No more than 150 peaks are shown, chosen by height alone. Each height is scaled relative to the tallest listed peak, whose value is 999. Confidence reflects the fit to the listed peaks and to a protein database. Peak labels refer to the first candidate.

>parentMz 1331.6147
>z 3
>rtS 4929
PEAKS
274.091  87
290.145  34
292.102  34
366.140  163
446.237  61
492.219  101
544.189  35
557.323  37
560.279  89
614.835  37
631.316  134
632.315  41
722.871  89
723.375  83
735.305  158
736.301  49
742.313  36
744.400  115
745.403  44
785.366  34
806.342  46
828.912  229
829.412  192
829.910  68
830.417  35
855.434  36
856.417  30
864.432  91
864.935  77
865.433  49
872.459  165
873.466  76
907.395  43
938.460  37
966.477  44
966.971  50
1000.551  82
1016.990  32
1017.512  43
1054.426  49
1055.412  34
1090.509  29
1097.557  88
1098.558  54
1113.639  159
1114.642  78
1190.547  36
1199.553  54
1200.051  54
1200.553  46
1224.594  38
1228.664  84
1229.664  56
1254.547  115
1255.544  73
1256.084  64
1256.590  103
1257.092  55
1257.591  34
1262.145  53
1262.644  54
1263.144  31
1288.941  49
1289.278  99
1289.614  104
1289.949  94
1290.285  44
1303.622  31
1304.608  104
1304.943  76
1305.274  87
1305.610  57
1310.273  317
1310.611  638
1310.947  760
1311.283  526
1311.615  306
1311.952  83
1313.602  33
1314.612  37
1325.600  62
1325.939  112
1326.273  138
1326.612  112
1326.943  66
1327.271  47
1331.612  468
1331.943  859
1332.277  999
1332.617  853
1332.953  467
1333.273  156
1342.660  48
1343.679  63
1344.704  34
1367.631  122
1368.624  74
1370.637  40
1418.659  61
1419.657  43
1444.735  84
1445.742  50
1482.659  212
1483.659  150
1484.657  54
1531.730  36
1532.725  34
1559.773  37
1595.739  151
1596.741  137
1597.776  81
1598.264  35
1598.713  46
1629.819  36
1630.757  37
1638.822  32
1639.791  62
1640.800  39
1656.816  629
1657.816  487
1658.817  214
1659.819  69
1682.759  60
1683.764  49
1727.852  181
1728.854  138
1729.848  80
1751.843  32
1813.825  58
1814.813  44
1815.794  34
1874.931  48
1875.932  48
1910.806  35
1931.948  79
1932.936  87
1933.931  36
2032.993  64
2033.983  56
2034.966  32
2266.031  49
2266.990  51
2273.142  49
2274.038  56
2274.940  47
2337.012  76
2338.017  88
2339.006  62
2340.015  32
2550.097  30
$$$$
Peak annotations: 290.145 -> y2 +DR, 446.237 -> y4 +GV, 560.279 -> y5 +N, 631.316 -> y6 +A, 744.400 -> y7 +L, 872.459 -> y8 +Q, 1000.551 -> y9 +K, 1113.639 -> y10 +L, 557.323 -> y10 2+, 1228.664 -> y11 +D, 614.835 -> y11 2+, 1343.679 -> y12 +D, 1444.735 -> y13 +T, 722.871 -> y13 2+, 1559.773 -> y14 +D, 1656.816 -> y15 +P, 828.912 -> y15 2+, 1727.852 -> y16 +A, 864.432 -> y16 2+, 1874.931 -> y17 +F, 1931.948 -> y18 +G, 966.477 -> y18 2+, 2032.993 -> y19 +T, 1016.990 -> y19 2+, 1090.509 -> y20 2+ +M[Oxidation], 1199.553 -> y22 2+ +SM, 1256.084 -> y23 2+ +I, 1313.602 -> y24 2+ +D, 492.219 -> b4, 735.305 -> b6 +QD, 806.342 -> b7 +A, 907.395 -> b8 +T, 1054.426 -> b9 +M[Oxidation], 1254.547 -> b11 +SI, 1367.631 -> b12 +L, 1482.659 -> b13 +D, 1595.739 -> b14 +I, 1682.759 -> b15 +S, 1813.825 -> b16 +M, 2337.012 -> b21, 855.434 -> y8-NH3, 1638.822 -> y15-H2O, 1639.791 -> y15-NH3, 1190.547 -> y22-H2O 2+, 1304.608 -> y24-H2O 2+, 1303.622 -> b12-CH4SO, 1418.659 -> b13-CH4SO, 1531.730 -> b14-CH4SO, 1310.273 -> precursor-CH4SO 3+, 1331.612 -> precursor 3+, 544.189 -> internal PDTDD, 632.315 -> y6 isotope, 723.375 -> y13 2+ isotope, 736.301 -> b6 isotope, 745.403 -> y7 isotope, 829.412 -> y15 2+ isotope, 829.910 -> y15 2+ 2nd isotope, 830.417 -> y15 2+ 3rd isotope, 864.935 -> y16 2+ isotope, 865.433 -> y16 2+ 2nd isotope, 873.466 -> y8 isotope, 966.971 -> y18 2+ isotope, 1114.642 -> y10 isotope, 1200.051 -> y22 2+ isotope, 1200.553 -> y22 2+ 2nd isotope, 1229.664 -> y11 isotope, 1255.544 -> b11 isotope, 1256.590 -> y23 2+ isotope, 1257.092 -> y23 2+ 2nd isotope, 1257.591 -> y23 2+ 3rd isotope, 1310.611 -> precursor-CH4SO 3+ isotope, 1310.947 -> precursor-CH4SO 3+ 2nd isotope, 1311.283 -> precursor-CH4SO 3+ 3rd isotope, 1331.943 -> precursor 3+ isotope, 1332.277 -> precursor 3+ 2nd isotope, 1332.617 -> precursor 3+ 3rd isotope, 1368.624 -> b12 isotope, 1419.657 -> b13-CH4SO isotope, 1445.742 -> y13 isotope, 1483.659 -> b13 isotope, 1484.657 -> b13 2nd isotope, 1532.725 -> b14-CH4SO isotope, 1596.741 -> b14 isotope, 1640.800 -> y15-NH3 isotope, 1657.816 -> y15 isotope, 1658.817 -> y15 2nd isotope, 1659.819 -> y15 3rd isotope, 1683.764 -> b15 isotope, 1728.854 -> y16 isotope, 1729.848 -> y16 2nd isotope, 1875.932 -> y17 isotope, 1932.936 -> y18 isotope, 1933.931 -> y18 2nd isotope, 2033.983 -> y19 isotope, 2338.017 -> b21 isotope, 2339.006 -> b21 2nd isotope, 2340.015 -> b21 3rd isotope
Candidates, best first:
- YRGDQDATM[Oxidation]SILDISMM[Oxidation]TGFAPDTDDLKQLANGVDR (prob. 75%)
- YRGDQDATM[Oxidation]SILDISM[Oxidation]MTGFAPDTDDLKQLANGVDR (prob. 20%)
Positional isomers that this scan does not fully resolve.
Taxon: Homo sapiens

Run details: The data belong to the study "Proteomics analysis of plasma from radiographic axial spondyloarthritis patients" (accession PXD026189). Species sampled: Homo sapiens. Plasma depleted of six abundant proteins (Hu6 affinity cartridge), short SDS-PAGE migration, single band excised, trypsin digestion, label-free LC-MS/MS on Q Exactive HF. Recorded for this sample: material: depleted plasma; time: baseline; treatment: none (pre-treatment); clinical group: axial spondyloarthritis, responder. Digestion: trypsin. Instrument | Q Exactive HF.